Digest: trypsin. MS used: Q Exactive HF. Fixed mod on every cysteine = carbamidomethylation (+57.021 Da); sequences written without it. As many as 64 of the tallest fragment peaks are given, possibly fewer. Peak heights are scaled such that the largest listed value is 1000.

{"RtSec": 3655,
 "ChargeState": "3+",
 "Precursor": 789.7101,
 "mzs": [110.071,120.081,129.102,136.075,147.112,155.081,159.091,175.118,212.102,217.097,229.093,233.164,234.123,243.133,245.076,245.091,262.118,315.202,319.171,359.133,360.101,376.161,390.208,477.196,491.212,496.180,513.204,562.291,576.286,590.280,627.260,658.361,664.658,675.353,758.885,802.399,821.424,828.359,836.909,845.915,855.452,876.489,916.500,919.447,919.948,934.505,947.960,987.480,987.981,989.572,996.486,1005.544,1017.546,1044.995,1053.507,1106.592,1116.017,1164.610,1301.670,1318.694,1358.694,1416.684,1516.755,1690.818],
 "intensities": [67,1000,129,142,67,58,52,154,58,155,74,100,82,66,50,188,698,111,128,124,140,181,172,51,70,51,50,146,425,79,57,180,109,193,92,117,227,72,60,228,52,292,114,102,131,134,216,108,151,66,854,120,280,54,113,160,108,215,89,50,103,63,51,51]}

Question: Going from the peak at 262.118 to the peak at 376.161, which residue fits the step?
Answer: It works out to 114.043, which fits asparagine (N) (residue mass 114.043).

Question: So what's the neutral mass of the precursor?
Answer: That works out to 2366.108 Da: (m/z − 1.00728) × 3.

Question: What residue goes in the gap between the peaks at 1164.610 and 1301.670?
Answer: The gap equals 137.060 and corresponds to histidine (H), which has a residue mass of 137.059.

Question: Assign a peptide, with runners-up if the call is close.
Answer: FNNPGFSSGTGHFTQLVWAGSR
Match confidence: confident, 99%

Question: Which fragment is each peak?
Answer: 110.071 = imm H | 120.081 = imm F | 155.081 = internal PG | 159.091 = imm W | 175.118 = y1+ | 212.102 = internal NP | 229.093 = internal NN | 234.123 = a2+ | 245.091 = b2-NH3+ | 262.118 = b2+ | 319.171 = y3+ | 359.133 = b3-NH3+ | 376.161 = b3+ | 390.208 = y4+ | 513.204 = b5-NH3+ | 576.286 = y5+ | 664.658 = y19+++ | 675.353 = y6+ | 758.885 = y14++ | 802.399 = y15++ | 836.909 = y16-H2O++ | 845.915 = y16++ | 916.500 = y8+ | 919.447 = y17++ | 919.948 = y17++ iso1 | 947.960 = y18++ | 987.480 = y19-H2O++ | 987.981 = y19-NH3++ | 996.486 = y19++ | 1017.546 = y9+ | 1164.610 = y10+ | 1301.670 = y11+ | 1358.694 = y12+ | 1516.755 = y14+ | 1690.818 = y16+